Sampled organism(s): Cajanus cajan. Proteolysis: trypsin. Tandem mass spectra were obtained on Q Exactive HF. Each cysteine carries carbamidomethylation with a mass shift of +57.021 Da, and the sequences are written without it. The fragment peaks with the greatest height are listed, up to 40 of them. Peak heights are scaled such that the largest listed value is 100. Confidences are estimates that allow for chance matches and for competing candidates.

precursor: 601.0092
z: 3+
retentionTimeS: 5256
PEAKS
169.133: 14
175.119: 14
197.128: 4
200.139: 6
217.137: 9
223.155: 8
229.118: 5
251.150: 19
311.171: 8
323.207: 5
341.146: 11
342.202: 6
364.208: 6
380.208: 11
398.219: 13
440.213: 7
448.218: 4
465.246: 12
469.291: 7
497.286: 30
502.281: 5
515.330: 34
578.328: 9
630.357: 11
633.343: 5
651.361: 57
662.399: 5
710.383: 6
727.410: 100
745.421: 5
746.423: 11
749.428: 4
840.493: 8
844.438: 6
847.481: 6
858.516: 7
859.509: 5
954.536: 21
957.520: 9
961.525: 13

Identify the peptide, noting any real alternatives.
HLFVPGPVNIPDQVIR - 99%

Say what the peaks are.
727.410 is y6 | 651.361 is b6 | 515.330 is y4 | 497.286 is b4 | 954.536 is y8 | 251.150 is b2 | 175.119 is y1 | 169.133 is VP-CO internal | 961.525 is b9 | 398.219 is b3 | 465.246 is PGPVN internal | 341.146 is PDQ internal | 380.208 is b3-H2O | 630.357 is y5 | 578.328 is PGPVNI internal | 223.155 is a2 | 311.171 is PVN internal | 840.493 is y7 | 440.213 is NIPD internal | 469.291 is a4 | 847.481 is b8 | 710.383 is y6-NH3 | 364.208 is y6²⁺ | 197.128 is VP internal

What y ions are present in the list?
y1, y4, y5, y6, y7 and y8.